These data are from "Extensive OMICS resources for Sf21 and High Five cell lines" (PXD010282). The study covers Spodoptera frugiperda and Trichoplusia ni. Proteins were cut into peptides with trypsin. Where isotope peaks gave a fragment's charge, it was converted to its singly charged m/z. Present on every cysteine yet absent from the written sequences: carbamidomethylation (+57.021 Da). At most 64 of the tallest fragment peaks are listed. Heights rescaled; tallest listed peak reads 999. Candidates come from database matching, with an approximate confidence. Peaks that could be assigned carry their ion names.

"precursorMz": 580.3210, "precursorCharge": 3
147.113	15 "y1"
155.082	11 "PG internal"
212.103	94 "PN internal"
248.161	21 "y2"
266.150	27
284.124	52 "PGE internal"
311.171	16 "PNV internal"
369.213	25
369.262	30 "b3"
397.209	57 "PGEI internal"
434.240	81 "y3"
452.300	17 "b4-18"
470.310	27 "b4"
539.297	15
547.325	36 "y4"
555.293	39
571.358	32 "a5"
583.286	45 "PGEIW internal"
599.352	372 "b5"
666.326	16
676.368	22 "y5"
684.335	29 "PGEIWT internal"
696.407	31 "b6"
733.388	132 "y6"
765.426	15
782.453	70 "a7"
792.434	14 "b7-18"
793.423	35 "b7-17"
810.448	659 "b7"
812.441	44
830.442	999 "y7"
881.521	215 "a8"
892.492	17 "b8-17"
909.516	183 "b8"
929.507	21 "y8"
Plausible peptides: {"RVITEPNVPGEIWTK": "almost certain, 99%"}
Elemental formula: C79H127N21O23
Calculated monoisotopic mass: 1737.9414 Da
Precursor mass error: -0.1 ppm
Intensity explained: 95%
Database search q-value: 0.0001
Residues whose order the peaks leave open: R1-I3